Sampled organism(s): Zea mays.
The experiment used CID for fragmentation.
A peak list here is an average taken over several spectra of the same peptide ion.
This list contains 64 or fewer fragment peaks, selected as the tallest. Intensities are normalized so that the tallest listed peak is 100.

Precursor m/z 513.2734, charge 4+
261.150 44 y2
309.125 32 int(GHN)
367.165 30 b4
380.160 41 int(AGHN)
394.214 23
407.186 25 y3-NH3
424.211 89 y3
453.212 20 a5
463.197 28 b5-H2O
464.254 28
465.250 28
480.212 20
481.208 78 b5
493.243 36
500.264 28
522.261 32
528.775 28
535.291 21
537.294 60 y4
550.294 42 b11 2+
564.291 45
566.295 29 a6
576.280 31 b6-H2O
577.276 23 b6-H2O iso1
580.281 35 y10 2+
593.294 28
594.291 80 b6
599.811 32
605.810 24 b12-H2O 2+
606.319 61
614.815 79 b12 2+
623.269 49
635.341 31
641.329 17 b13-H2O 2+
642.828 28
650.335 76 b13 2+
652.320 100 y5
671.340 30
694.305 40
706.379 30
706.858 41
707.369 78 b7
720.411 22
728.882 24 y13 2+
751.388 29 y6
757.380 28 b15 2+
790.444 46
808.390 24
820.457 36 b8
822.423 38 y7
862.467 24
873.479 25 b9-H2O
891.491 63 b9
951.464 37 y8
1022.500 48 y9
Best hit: TAGHNILLAHAEAVDLYNK
Reliability: firm
Molecular formula: C91H144N26O28
Monoisotopic mass: 2049.0643 Da
Explained intensity: 64%
Backbone bonds with an ion: 14 of 18
From protein: 4-hydroxy-7-methoxy-3-oxo-3,4-dihydro-2H-1,4-benzoxazin-2-yl glucoside beta-D-glucosidase 1, chloroplastic (GLU1, P49235)
Organism: Zea mays
Order not shown by the fragments: T1-H4, N18-K19